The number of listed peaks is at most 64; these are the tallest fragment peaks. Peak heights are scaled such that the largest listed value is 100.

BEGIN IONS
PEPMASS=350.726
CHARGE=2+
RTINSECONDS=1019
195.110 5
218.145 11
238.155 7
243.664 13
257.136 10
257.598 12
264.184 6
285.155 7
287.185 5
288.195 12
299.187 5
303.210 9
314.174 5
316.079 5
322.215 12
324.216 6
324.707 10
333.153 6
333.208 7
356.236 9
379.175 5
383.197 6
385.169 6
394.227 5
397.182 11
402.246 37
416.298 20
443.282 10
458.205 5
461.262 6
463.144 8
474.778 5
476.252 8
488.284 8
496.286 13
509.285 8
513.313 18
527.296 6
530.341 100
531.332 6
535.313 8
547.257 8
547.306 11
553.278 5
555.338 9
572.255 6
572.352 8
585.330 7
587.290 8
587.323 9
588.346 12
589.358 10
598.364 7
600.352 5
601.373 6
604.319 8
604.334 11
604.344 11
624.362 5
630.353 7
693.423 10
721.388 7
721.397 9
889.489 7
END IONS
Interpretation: GIGGIRK 0.90
Formula: C30H57N11O8; Calculated monoisotopic mass: 699.4392 Da; Share of listed intensity explained: 26%; Taxon: Candidatus Lokiarchaeum
Peak labels: b4 = 285.155 | y2 = 303.210 | y6(2+) = 322.215 | y3 = 416.298 | y5-NH3 = 513.313 | y5 = 530.341

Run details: The biological material was derived from Candidatus Lokiarchaeum ossiferum. The sample: material: formaldehyde-crosslinked cell lysate; treatment: anti-Lokiactin antibody pull-down; extract: immunoprecipitation, on-bead digest. Digestion protease: trypsin. The instrument used was timsTOF HT.